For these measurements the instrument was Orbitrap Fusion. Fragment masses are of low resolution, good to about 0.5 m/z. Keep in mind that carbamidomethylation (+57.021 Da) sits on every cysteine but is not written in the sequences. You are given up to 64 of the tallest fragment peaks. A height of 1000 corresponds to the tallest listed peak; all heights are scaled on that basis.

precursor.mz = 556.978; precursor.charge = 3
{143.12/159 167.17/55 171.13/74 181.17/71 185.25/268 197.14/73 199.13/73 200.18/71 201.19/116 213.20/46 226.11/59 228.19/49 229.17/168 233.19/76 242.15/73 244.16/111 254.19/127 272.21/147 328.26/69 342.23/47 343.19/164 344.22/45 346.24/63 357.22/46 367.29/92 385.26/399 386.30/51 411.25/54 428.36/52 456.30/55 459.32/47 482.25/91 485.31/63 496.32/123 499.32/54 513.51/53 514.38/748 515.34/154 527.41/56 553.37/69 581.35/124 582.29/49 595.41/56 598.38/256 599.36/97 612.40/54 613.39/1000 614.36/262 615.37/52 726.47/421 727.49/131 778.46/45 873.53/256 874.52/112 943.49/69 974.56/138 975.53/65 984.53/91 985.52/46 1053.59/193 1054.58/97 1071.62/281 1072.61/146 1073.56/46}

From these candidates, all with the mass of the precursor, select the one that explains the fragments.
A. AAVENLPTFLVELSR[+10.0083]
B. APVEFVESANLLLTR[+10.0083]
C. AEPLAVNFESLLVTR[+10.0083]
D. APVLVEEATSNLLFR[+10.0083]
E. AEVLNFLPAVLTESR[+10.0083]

Answer: A, AAVENLPTFLVELSR[+10.0083].

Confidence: firm, 99%
Fragment annotation: 143.12 [b2], 167.17 [y1-H2O], 185.25 [y1], 242.15 [b3], 254.19 [y2-H2O], 272.21 [y2], 343.19 [a4], 367.29 [y3-H2O], 385.26 [y3], 386.30 [y3 M+1], 485.31 [b5], 496.32 [y4-H2O], 514.38 [y4], 515.34 [y4 M+1], 581.35 [b6-NH3], 582.29 [b6-NH3 M+1], 595.41 [y5-H2O], 598.38 [b6], 599.36 [b6 M+1], 613.39 [y5], 614.36 [y5 M+1], 726.47 [y6], 727.49 [y6 M+1], 778.46 [b8-H2O], 873.53 [y7], 874.52 [y7 M+1], 943.49 [b9], 974.56 [y8], 975.53 [y8 M+1], 1053.59 [y9-H2O], 1054.58 [y9-H2O M+1], 1071.62 [y9], 1072.61 [y9 M+1]